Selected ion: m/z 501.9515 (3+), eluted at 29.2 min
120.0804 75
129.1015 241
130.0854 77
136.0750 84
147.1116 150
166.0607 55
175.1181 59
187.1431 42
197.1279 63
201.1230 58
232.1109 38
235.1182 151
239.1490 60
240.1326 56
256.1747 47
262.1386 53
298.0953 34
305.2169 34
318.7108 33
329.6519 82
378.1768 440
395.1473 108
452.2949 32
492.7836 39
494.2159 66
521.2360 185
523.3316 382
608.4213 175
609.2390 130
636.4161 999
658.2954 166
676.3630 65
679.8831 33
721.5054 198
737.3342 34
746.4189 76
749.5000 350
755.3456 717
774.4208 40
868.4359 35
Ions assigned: 147.1116 is y1 +K, 262.1386 is y2 +D, 521.2360 is y4 +C(+57.02)V, 658.2954 is y5 +H, 329.6519 is y5(2+), 755.3456 is y6 +P, 378.1768 is y6(2+), 868.4359 is y7 +I, 256.1747 is b2 +VR, 452.2949 is b4 +PV, 523.3316 is b5 +A, 636.4161 is b6 +L, 318.7108 is b6(2+), 749.5000 is b7 +I, 129.1015 is y1-18, 130.0854 is y1-17, 737.3342 is y6-18, 239.1490 is b2-17, 120.0804 is b2-17(2+), 608.4213 is a6, 721.5054 is a7, 197.1279 is int PV, 235.1182 is int PH, 298.0953 is int HC(+57.02), 395.1473 is int PHC(+57.02), 494.2159 is int PHC(+57.02)V, 609.2390 is int PHC(+57.02)VD
Best candidate: VRPVALIPHC(+57.02)VDK 0.99
Cleavages seen: 9 of 12
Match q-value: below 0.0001
Protein: NAD-dependent protein deacetylase sir-2.1 (sir-2.1, Q21921)
Position in protein: 332-344
Residues the ladder does not order: V1-R2, P3-V4, C10-V11

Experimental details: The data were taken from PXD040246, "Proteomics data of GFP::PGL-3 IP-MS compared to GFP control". Sampled organism(s): Caenorhabditis elegans. Experimental condition: material: embryos; treatment: heat stress (26 °C); extract: GFP-Trap immunoprecipitation. Protease for the digest: trypsin. The mass spectrometer used was Orbitrap Exploris 480, with HCD as the fragmentation method.